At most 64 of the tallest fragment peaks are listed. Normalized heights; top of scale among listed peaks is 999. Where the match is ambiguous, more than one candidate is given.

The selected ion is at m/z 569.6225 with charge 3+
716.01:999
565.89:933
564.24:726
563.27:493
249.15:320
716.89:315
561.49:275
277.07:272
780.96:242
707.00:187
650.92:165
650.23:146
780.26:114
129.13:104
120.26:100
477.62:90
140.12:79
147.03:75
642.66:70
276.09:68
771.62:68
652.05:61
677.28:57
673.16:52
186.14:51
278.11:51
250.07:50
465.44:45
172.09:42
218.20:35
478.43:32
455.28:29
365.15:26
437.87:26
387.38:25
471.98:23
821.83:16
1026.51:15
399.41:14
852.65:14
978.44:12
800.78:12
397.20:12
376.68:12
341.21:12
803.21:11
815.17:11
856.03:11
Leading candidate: FEMGDNRKPVKEEK - 99%
Mods: none; Calculated mass: 1705.8458 Da; Error: -0.0 ppm; Bonds covered: 7 of 13; Protein's organism: Mus musculus; Residues the ladder does not order: G4-D5, N6-K8, P9-E12
Matched peaks: {"129.13": "y1-H2O", "147.03": "y1", "249.15": "a2", "276.09": "y2", "277.07": "b2", "365.15": "y6^2", "477.62": "y12^3", "564.24": "y9^2", "650.23": "y11^2", "677.28": "b6-NH3", "707.00": "y12-H2O^2", "716.01": "y12^2", "780.26": "y13^2", "978.44": "b8"}

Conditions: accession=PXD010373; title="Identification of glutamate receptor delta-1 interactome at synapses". The sample derives from Mus musculus. The study maps proteins that bind the glutamate receptor delta-1 (GluD1) at developing synapses, to explain how it organises inhibitory synapses. GluD1 was immunoprecipitated from synaptic membrane fractions of postnatal day 15 mouse brains in three independent replicates, each compared with a control pull-down using total rabbit IgG. The sample: strain: Swiss; material: brain synaptic membrane fraction; time: postnatal day 15; extract: immunoprecipitation, on-bead tryptic digest. Protein cleavage by trypsin. The fragmentation method was HCD, and the measurements were made on Orbitrap Fusion Lumos. Fragments were measured at unit resolution, so match them within 0.5 m/z.